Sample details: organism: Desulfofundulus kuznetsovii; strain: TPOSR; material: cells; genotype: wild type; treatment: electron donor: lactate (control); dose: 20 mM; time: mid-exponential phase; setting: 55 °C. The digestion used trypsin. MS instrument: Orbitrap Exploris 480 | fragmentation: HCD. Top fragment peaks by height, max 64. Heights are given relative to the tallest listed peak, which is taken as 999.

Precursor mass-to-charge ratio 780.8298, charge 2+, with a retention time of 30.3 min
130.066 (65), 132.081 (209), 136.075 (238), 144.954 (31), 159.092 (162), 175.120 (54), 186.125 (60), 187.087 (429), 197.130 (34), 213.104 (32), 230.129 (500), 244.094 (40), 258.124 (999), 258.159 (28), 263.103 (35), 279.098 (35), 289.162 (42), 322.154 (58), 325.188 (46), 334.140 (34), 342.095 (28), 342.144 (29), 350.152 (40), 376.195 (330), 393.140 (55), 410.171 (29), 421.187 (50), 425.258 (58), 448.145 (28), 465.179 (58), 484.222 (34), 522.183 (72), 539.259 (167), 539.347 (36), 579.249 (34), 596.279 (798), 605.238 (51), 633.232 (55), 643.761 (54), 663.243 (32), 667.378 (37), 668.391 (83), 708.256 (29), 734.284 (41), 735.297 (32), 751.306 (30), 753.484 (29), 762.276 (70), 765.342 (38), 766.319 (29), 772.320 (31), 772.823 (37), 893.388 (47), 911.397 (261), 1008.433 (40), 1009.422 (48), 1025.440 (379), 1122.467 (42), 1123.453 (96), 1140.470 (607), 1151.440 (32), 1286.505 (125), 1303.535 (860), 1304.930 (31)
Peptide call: AWYDNEWGYSNR (near certain)
Elemental formula: C71H89N19O22; Share of listed intensity explained: 78%; Bond coverage: 9 of 11; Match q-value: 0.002; Neutral mass: 1559.645 Da; Specificity: one end was not made by the enzyme; Order taken from the database: A1-W2, E6-W7
Marked peaks:
258.124: b2
1303.535: y10
596.279: y5
1140.470: y9
230.129: a2
1025.440: y8
376.195: y3
911.397: y7
136.075: imm. Y
539.259: y4
159.092: imm. W
1286.505: y10-NH3
1123.453: y9-NH3
522.183: int(YDNE)
762.276: b6-NH3
465.179: int(WYD)
322.154: int(WY-CO)
633.232: b5-NH3
393.140: int(YDN)
643.761: y10-NH3^2+
175.120: y1
421.187: b3
893.388: y7-H2O
1122.467: y9-H2O
289.162: y2
350.152: int(WY)
244.094: int(NE)
772.823: precursor-NH3^2+ iso1
279.098: int(YD)
579.249: y5-NH3
772.320: precursor-NH3^2+